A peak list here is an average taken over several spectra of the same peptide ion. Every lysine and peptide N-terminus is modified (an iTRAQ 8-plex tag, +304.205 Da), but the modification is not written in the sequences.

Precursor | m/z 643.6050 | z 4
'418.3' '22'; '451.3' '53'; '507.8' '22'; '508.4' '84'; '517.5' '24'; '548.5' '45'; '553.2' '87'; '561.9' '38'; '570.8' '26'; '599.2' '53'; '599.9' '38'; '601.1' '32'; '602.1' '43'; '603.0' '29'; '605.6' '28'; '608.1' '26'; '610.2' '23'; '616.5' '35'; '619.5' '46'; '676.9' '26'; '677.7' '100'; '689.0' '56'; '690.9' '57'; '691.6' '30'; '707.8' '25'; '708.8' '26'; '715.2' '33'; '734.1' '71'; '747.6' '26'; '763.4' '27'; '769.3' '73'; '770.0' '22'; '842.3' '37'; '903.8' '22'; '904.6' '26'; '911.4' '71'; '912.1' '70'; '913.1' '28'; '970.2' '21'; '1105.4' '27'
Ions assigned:
451.3 → y1
508.4 → y2
605.6 → y8^2
677.7 → y10^2
734.1 → y11^2
418.3 → b1
517.5 → b2
616.5 → b3
747.6 → b4
1105.4 → b7
911.4 → b14^2
Candidates:
1. LVVMDNELGSLM[+15.9949]QALEGK - 98%
Organism: Arabidopsis thaliana
Residues whose order the peaks leave open: D5-E7, G9-S10, L11-A14, L15-E16

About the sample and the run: The biological source of the sample is Arabidopsis thaliana. The peptide ions were fragmented by CID. Low-resolution MS/MS; allow 0.5 m/z on fragment masses.